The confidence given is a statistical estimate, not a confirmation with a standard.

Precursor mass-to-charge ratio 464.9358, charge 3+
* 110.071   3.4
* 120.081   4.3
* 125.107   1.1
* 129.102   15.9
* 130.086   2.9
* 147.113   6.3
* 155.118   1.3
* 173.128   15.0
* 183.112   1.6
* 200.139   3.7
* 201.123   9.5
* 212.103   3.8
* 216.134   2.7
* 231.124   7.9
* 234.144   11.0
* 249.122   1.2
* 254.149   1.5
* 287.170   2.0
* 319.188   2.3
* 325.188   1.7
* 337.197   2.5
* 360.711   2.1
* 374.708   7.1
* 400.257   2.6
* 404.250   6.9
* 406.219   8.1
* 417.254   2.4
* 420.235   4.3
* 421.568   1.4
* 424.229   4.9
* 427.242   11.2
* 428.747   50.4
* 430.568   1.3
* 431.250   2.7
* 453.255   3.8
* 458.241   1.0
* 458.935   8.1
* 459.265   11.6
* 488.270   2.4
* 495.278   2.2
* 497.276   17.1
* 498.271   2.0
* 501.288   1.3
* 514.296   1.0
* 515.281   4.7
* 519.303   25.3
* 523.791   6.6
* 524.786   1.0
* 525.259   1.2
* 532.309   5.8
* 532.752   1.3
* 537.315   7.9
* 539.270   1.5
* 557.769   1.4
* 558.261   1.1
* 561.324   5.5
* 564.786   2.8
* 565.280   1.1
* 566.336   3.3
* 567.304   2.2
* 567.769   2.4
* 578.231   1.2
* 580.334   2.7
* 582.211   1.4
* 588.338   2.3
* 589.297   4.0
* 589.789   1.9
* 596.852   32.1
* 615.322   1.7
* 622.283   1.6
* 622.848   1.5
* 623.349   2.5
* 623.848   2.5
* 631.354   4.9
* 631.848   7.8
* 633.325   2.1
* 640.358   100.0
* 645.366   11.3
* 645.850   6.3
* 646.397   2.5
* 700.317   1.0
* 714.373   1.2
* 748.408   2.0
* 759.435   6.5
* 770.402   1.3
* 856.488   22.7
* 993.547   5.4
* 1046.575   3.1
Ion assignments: 110.071 (Imm-H); 129.102 (y1-18); 130.086 (y1-17); 147.113 (y1); 173.128 (a2); 183.112 (b2-18); 200.139 (internal-AK); 201.123 (b2); 212.103 (internal-PN); 216.134 (y2-18); 234.144 (y2); 254.149 (b3-18); 287.170 (internal-SAK); 325.188 (internal-PNI); 337.197 (internal-AKH); 374.708 (b7^2); 400.257 (b4); 404.250 (y4); 420.235 (y8-17^2); 424.229 (internal-SAKH); 427.242 (y12^3); 428.747 (y8^2); 431.250 (b8^2); 458.935 (p-18^3); 459.265 (p-17^3); 488.270 (y9-18^2); 495.278 (b9^2); 497.276 (y9^2); 514.296 (y5-18); 515.281 (y5-17); 519.303 (b5-18); 523.791 (b10^2); 532.309 (y5); 537.315 (b5); 561.324 (y10^2); 580.334 (b11^2); 623.349 (internal-PNIQGI); 623.848 (b12^2); 631.354 (y12-18^2); 631.848 (y12-17^2); 640.358 (y12^2); 748.408 (b7); 759.435 (y7); 856.488 (y8); 993.547 (y9); 1046.575 (b10)
Peptide: LSAKHPNIQGISK
Confidence: 0.99
Other candidates: none found
Modifications: none
Molecular formula: C61H105N19O18
Monoisotopic mass: 1391.7885 Da
Precursor mass error: -2.1 ppm
Backbone bonds with an ion: 12 of 12
Measured neutral mass: 1391.786 Da

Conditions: The sample: run type: standard. How were the ions fragmented? By HCD. Source: synthetic peptides.